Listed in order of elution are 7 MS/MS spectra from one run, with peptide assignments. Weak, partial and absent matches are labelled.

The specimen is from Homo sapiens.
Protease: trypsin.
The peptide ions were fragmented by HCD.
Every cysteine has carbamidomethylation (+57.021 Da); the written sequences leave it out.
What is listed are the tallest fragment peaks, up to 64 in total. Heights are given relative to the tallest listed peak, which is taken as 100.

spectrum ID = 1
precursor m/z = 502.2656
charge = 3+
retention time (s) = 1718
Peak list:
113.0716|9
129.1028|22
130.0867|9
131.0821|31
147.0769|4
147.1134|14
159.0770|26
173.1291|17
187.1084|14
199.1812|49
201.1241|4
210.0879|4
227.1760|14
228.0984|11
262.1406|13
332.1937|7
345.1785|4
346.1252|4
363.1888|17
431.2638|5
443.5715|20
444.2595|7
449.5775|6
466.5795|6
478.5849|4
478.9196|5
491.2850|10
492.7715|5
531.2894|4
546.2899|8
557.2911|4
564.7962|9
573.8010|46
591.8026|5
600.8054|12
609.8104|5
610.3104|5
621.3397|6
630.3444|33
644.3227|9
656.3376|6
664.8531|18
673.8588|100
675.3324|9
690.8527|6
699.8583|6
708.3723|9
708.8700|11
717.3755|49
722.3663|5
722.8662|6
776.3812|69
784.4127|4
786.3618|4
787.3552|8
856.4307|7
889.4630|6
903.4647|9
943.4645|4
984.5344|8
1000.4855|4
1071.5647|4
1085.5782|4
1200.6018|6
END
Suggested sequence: ASSLSRPWEKTDK
Match probability: 99%
Species: Homo sapiens | Order not shown by the fragments: S5-R6, P7-E9
Ion assignments: y1-H2O+ (129.1028) | y1-NH3+ (130.0867) | a2+ (131.0821) | y1+ (147.1134) | b2+ (159.0770) | int. SL-CO (173.1291) | int. SL (201.1241) | b3-H2O+ (228.0984) | y2+ (262.1406) | y3-H2O+ (345.1785) | y3+ (363.1888) | int. SLSR (444.2595) | y11+++ (449.5775) | y12+++ (478.5849) | y12+++ M+1 (478.9196) | y4+ (491.2850) | y9-H2O++ (564.7962) | y9++ (573.8010) | y10-H2O++ (621.3397) | y10++ (630.3444) | y11-H2O++ (664.8531) | y11++ (673.8588) | y12-H2O++ (708.3723) | y12-H2O++ M+1 (708.8700) | y12++ (717.3755) | y7+ (903.4647)

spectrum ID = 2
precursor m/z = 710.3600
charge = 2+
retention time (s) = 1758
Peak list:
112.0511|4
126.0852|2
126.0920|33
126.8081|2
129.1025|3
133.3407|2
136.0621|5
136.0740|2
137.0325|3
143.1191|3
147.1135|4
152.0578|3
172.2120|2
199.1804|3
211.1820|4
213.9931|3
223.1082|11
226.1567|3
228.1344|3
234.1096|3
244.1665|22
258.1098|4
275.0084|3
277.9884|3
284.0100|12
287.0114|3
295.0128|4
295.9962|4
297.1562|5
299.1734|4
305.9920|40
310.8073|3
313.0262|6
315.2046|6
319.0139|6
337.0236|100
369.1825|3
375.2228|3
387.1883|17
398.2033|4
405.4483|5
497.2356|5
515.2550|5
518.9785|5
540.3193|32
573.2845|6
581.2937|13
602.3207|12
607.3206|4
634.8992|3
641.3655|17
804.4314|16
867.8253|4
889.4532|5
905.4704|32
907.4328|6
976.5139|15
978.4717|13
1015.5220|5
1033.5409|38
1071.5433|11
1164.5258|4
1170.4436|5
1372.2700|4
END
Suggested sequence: TDK[+42.0106]GATYTPQAPK
Match probability: 55%
Not ruled out: [+42.0106]-TDKGATYTPQAPK 45%
The doubt is over which residue is modified.
Species: Homo sapiens
Ion assignments for the leading candidate: immonium K(ac)-NH3 (126.0920) | y1-H2O+ (129.1025) | immonium Y (136.0740) | immonium K(ac) (143.1191) | y1+ (147.1135) | y2-H2O+ (226.1567) | y2+ (244.1665) | int. PQA (297.1562) | int. K[+42.0106]GA (299.1734) | y3+ (315.2046) | b3-H2O+ (369.1825) | b3+ (387.1883) | int. TPQA (398.2033) | b5-H2O+ (497.2356) | b5+ (515.2550) | y5+ (540.3193) | y11++ (602.3207) | y6+ (641.3655) | y7+ (804.4314) | y8+ (905.4704) | y9+ (976.5139) | y10-H2O+ (1015.5220) | y10+ (1033.5409)

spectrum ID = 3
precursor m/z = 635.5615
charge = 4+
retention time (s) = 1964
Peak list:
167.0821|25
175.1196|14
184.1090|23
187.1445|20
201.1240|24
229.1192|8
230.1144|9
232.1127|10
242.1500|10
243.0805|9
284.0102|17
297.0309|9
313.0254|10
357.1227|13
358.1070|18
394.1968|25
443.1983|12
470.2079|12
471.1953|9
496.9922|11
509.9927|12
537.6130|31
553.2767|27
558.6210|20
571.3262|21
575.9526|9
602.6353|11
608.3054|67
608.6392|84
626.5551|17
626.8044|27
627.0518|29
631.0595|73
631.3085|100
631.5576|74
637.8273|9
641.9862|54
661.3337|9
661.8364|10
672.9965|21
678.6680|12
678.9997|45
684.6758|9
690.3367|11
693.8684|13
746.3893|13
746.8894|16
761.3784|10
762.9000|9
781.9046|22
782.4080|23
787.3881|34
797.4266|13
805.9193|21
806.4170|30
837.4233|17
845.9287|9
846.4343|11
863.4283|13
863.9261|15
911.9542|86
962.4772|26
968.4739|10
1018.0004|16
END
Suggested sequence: QMDLQTPDSHLRQTTPHSQYR
Match probability: 99%
Species: Homo sapiens | Order not shown by the fragments: Q1-L4, S9-H10, L11-T15, S18-Y20
Ion assignments: y1+ (175.1196) | int. DL-CO (201.1240) | int. DL (229.1192) | int. QT (230.1144) | a2+ (232.1127) | int. LQ (242.1500) | b2-NH3+ (243.0805) | b3-H2O+ (357.1227) | b3-NH3+ (358.1070) | y6++ (394.1968) | b4-H2O+ (470.2079) | b4-NH3+ (471.1953) | y13+++ (537.6130) | y4+ (553.2767) | y14+++ (575.9526) | y15+++ (608.3054) | y15+++ M+1 (608.6392) | p-H2O++++ (631.0595) | p-NH3++++ (631.3085) | p-NH3++++ M+1 (631.5576) | y16+++ (641.9862) | y17+++ (684.6758) | y5+ (690.3367) | y11++ (693.8684) | y6+ (787.3881) | y13++ (805.9193) | y13++ M+1 (806.4170) | y14++ (863.4283) | y14++ M+1 (863.9261) | y15++ (911.9542) | y16++ (962.4772) | y17-NH3++ (1018.0004)

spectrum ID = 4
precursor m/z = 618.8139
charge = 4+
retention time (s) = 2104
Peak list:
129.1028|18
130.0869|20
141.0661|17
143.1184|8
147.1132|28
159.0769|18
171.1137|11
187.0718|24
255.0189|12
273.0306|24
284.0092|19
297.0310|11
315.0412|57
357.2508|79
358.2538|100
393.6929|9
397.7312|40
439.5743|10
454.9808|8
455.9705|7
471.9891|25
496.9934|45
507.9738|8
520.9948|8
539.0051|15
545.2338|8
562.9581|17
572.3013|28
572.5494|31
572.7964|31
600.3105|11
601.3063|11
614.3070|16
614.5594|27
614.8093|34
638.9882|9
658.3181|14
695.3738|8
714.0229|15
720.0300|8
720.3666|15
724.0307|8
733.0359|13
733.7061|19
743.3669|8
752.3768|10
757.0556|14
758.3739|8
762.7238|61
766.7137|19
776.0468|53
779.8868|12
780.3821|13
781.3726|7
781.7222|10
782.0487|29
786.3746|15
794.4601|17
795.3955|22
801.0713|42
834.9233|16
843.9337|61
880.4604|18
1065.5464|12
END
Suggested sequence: ADSDRIQPSADRASSLSRPWEK
Match probability: 99%
Species: Homo sapiens | Order not shown by the fragments: S3-D4, P8-D11, R12-W20
Ion assignments: y1-H2O+ (129.1028) | y1-NH3+ (130.0869) | y1+ (147.1132) | a2+ (159.0769) | b2+ (187.0718) | b7++ (393.6929) | y11+++ (439.5743) | b5+ (545.2338) | y15+++ (562.9581) | y10-NH3++ (572.3013) | p-H2O++++ (614.3070) | p-NH3++++ (614.5594) | p-NH3++++ M+1 (614.8093) | b6+ (658.3181) | y18+++ (695.3738) | b20+++ (733.0359) | y20+++ (762.7238) | b21+++ (776.0468) | b7+ (786.3746) | y21+++ (801.0713) | y15-H2O++ (834.9233) | y15++ (843.9337)

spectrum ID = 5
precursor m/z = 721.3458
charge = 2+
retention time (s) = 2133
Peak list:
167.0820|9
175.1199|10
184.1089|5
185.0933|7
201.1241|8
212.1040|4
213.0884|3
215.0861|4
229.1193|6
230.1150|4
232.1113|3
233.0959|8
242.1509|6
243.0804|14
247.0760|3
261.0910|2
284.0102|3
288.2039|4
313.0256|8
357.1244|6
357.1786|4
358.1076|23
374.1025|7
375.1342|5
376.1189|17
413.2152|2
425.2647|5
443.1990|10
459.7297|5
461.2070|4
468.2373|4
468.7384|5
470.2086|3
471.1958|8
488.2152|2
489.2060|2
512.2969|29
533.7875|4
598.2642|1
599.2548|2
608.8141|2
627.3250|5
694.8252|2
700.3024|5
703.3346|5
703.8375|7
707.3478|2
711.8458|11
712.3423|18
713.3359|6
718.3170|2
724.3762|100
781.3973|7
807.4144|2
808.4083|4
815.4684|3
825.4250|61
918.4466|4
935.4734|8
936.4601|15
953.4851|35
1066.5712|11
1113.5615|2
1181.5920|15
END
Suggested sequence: Q[+0.9840]MDLQTPDSHLR
Match probability: 95%
Species: Homo sapiens | Order not shown by the fragments: Q1-M2
Ion assignments: y1+ (175.1199) | int. PD-CO (185.0933) | int. DL-CO (201.1241) | int. QT-H2O (212.1040) | int. PD (213.0884) | int. DL (229.1193) | int. QT (230.1150) | a2+ (233.0959) | int. LQ (242.1509) | b2-H2O+ (243.0804) | int. MD (247.0760) | b2+ (261.0910) | y2+ (288.2039) | int. DLQ (357.1786) | b3-H2O+ (358.1076) | b3+ (376.1189) | y7++ (413.2152) | y3+ (425.2647) | a4+ (461.2070) | y8-H2O++ (468.2373) | y8-NH3++ (468.7384) | b4-H2O+ (471.1958) | b4+ (489.2060) | y4+ (512.2969) | y9++ (533.7875) | b5-H2O+ (599.2548) | y5+ (627.3250) | b6-H2O+ (700.3024) | y6-NH3+ (707.3478) | p-H2O++ (712.3423) | b6+ (718.3170) | y6+ (724.3762) | y7-H2O+ (807.4144) | y7+ (825.4250) | y8-H2O+ (935.4734) | y8-NH3+ (936.4601) | y8+ (953.4851) | y9+ (1066.5712) | y10+ (1181.5920)

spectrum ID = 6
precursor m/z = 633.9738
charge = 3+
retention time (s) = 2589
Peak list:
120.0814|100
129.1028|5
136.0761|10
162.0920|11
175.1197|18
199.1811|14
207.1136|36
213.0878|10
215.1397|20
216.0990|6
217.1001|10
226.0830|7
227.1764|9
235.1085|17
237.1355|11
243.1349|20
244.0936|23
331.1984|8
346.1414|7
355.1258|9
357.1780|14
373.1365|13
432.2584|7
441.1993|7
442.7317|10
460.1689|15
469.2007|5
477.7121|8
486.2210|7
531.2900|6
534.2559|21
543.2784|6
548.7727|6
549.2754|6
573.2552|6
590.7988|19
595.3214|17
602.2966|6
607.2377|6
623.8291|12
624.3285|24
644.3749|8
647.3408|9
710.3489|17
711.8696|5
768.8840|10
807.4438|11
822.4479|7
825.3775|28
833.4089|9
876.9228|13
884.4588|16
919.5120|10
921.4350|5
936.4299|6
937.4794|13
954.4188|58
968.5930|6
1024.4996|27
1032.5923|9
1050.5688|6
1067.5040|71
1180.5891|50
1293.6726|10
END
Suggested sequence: FSENEIIIEDDYKER
Match probability: 99%
Species: Homo sapiens | Order not shown by the fragments: N4-E5, K13-E14
Ion assignments: immonium F (120.0814) | immonium Y (136.0761) | y1+ (175.1197) | int. II-CO (199.1811) | a2+ (207.1136) | int. EI-CO (215.1397) | int. EN-CO (216.0990) | b2-H2O+ (217.1001) | int. EN-H2O (226.0830) | int. II (227.1764) | b2+ (235.1085) | int. EI (243.1349) | int. EN (244.0936) | b3-H2O+ (346.1414) | int. ENE-H2O (355.1258) | int. NEI (357.1780) | int. ENE (373.1365) | y3+ (432.2584) | int. SENE (460.1689) | y7-NH3++ (469.2007) | y7++ (477.7121) | int. ENEI (486.2210) | y8++ (534.2559) | y9++ (590.7988) | y4+ (595.3214) | b5+ (607.2377) | y10++ (647.3408) | y5+ (710.3489) | y12++ (768.8840) | y6+ (825.3775) | b7+ (833.4089) | y14++ (876.9228) | y7+ (954.4188) | y8+ (1067.5040) | y9+ (1180.5891) | y10+ (1293.6726)

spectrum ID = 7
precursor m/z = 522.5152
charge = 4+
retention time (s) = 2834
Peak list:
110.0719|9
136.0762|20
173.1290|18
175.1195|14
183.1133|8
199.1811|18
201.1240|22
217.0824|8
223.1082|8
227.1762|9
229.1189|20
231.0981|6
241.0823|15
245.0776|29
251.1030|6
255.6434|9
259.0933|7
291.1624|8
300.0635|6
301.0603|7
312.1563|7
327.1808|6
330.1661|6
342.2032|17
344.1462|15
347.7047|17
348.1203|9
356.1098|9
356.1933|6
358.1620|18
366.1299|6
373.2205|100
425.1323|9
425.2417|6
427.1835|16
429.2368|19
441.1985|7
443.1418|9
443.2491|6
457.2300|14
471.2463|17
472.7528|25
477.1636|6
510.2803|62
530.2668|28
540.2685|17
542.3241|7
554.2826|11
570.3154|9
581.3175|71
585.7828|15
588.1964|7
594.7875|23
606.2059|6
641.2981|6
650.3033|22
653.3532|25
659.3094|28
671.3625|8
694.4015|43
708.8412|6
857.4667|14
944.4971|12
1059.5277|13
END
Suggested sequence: ILDEVTVEEDSYLAHPTR
Match probability: 99%
Species: Homo sapiens | Order not shown by the fragments: P16-T17
Ion assignments: immonium H (110.0719) | immonium Y (136.0762) | int. VT-CO (173.1290) | y1+ (175.1195) | int. VT-H2O (183.1133) | a2+ (199.1811) | int. VT (201.1240) | int. DE-CO (217.0824) | int. SY-CO (223.1082) | b2+ (227.1762) | int. LD (229.1189) | int. EE-CO (231.0981) | int. EE-H2O (241.0823) | int. DE (245.0776) | int. SY (251.1030) | y4++ (255.6434) | int. EE (259.0933) | y5++ (291.1624) | int. EVT-H2O (312.1563) | int. EVT (330.1661) | b3+ (342.2032) | int. DEV (344.1462) | y6++ (347.7047) | int. DSY-H2O (348.1203) | y3-NH3+ (356.1933) | int. LDE (358.1620) | int. DSY (366.1299) | y3+ (373.2205) | y7++ (429.2368) | a4+ (443.2491) | int. LDEV (457.2300) | b4+ (471.2463) | y8++ (472.7528) | y4+ (510.2803) | y9++ (530.2668) | a5+ (542.3241) | b5+ (570.3154) | y5+ (581.3175) | y10-H2O++ (585.7828) | y10++ (594.7875) | y11-H2O++ (650.3033) | b6-H2O+ (653.3532) | y11++ (659.3094) | b6+ (671.3625) | y6+ (694.4015) | y12++ (708.8412) | y7+ (857.4667) | y8+ (944.4971) | y9+ (1059.5277)